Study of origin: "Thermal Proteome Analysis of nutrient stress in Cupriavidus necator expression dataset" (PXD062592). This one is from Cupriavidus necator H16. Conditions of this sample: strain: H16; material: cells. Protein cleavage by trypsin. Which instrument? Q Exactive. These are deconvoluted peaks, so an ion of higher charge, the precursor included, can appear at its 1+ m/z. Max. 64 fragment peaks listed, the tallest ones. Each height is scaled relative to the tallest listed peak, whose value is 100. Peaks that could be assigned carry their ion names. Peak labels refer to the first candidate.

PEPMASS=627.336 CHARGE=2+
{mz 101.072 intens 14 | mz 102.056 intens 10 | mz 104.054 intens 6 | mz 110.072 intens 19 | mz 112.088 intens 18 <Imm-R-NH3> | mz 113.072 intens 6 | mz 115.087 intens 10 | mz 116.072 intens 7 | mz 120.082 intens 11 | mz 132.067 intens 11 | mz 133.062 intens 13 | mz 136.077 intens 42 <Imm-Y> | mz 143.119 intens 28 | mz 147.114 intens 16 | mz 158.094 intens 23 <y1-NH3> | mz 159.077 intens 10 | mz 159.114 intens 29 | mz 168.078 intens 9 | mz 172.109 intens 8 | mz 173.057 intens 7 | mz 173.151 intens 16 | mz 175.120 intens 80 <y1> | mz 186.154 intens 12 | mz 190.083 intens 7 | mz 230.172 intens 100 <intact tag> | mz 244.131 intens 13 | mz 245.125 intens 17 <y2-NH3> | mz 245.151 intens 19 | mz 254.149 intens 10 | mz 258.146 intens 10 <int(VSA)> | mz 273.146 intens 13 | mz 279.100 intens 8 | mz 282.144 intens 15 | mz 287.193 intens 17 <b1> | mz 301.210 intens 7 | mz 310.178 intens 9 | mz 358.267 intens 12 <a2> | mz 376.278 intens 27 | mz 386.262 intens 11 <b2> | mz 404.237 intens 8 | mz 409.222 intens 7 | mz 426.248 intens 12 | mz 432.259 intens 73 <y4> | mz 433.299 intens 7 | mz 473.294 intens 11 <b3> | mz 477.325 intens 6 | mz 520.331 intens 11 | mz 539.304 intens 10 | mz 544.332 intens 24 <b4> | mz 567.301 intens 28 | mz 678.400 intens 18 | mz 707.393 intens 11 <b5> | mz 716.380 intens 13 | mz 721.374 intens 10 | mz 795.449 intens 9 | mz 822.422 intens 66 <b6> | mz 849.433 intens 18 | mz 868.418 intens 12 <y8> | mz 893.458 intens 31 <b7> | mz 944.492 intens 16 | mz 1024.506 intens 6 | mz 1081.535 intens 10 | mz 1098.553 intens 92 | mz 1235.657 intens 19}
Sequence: [TMT6plex]-GVSAYDAVSR [very high]
Modified residues: a TMT 6/10/11-plex tag on the N-terminus | Cleavages seen: 8 of 9 | Neutral mass: 1252.657 Da | Stretches of unproven order: V8-S9